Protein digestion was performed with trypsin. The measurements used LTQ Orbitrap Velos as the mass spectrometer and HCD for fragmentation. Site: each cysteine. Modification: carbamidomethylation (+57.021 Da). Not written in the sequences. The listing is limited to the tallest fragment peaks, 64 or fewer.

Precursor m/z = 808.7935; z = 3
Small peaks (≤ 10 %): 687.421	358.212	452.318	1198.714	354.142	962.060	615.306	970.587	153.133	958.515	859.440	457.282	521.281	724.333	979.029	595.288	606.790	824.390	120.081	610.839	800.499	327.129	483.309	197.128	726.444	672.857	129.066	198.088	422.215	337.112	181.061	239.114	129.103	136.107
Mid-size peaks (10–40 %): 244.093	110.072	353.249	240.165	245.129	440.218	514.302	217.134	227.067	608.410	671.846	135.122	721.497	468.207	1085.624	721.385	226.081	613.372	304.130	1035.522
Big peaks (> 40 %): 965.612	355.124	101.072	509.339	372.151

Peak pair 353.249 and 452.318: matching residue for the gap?
Taking the difference yields 99.069, in agreement with valine (V), residue mass 99.068.

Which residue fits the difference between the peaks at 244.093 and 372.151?
The gap is 128.058, which matches glutamine (Q), residue mass 128.059.

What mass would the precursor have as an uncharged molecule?
The m/z less the proton mass (1.00728), all multiplied by 3, is 2423.359 Da.

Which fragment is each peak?
a1 101.072 | imm(H) 110.072 | imm(F) 120.081 | y1-H2O 135.122 | y1-NH3 136.107 | y1 153.133 | int. VP 197.128 | int. PF-CO 217.134 | b2-H2O 226.081 | b2-NH3 227.067 | y2 240.165 | b2 244.093 | int. PF 245.129 | y3 353.249 | b3-H2O 354.142 | b3-NH3 355.124 | int. PFL 358.212 | b3 372.151 | int. NHGL 422.215 | y4 452.318 | int. LVPF 457.282 | b4-NH3 468.207 | y9^2 483.309 | y5 509.339 | int. PFLVG 514.302 | b5-H2O 595.288 | y6 608.410 | int. PFLVGV 613.372 | b11-H2O^2 615.306 | b12-H2O^2 671.846 | b13-H2O^2 721.385 | y7 721.497 | b6-NH3 724.333 | b17^2 958.515 | y18-NH3^2 962.060 | y9 965.612 | b9-H2O 1035.522

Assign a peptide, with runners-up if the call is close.
QDQIQQVVNHGLVPFLVGVLSK[+6.0201]
Conf.: secure, 99%
Could also be: none in contention

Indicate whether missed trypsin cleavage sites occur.
Missed sites: 0.

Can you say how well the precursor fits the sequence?
m/z (calc) = 808.7950; error = -1.9 ppm.